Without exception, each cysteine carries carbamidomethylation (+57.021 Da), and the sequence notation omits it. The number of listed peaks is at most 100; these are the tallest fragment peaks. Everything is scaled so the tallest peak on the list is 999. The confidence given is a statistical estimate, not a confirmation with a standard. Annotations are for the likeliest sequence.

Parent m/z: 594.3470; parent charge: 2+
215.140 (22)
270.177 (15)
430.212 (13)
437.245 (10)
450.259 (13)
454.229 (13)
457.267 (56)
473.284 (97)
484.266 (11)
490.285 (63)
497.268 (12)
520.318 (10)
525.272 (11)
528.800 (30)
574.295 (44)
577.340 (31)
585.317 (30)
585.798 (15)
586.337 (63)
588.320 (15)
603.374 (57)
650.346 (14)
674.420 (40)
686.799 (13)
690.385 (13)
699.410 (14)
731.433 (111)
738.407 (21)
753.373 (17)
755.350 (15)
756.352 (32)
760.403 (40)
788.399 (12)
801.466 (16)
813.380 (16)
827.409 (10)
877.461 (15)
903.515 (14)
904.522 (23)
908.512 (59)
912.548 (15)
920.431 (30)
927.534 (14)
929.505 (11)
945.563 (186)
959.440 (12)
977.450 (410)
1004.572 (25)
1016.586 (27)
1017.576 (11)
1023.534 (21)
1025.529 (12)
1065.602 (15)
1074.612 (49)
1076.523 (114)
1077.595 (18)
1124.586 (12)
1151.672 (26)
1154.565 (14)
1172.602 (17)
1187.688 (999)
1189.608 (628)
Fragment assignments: 490.285 y4, 603.374 y5 +I, 731.433 y6 +Q, 945.563 y7 +K[hydroxyisobutyryl], 473.284 y7(2+), 1074.612 y8 +E, 457.267 b3 +IEK[hydroxyisobutyryl], 585.317 b4 +Q, 912.548 b7 +ITL, 586.337 y5-NH3, 927.534 y7-H2O, 528.800 y8-H2O(2+), 215.140 a2, 1187.688 precursor
Sequence: IEK[hydroxyisobutyryl]QITLEK - tentative, 45%; alternatively IEK[hydroxyisobutyryl]QLTLEK - tentative, 45%
The sequence fits with Ile and with Leu.
Precursor neutral mass: 1186.679 Da

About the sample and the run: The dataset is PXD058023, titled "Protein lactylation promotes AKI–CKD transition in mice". Sample source (organism): Mus musculus. Sample details: material: kidney. Proteins were cut into peptides with trypsin. Instrument for these spectra: timsTOF Pro. Fragments with a clear isotope pattern were recalculated as singly charged ions.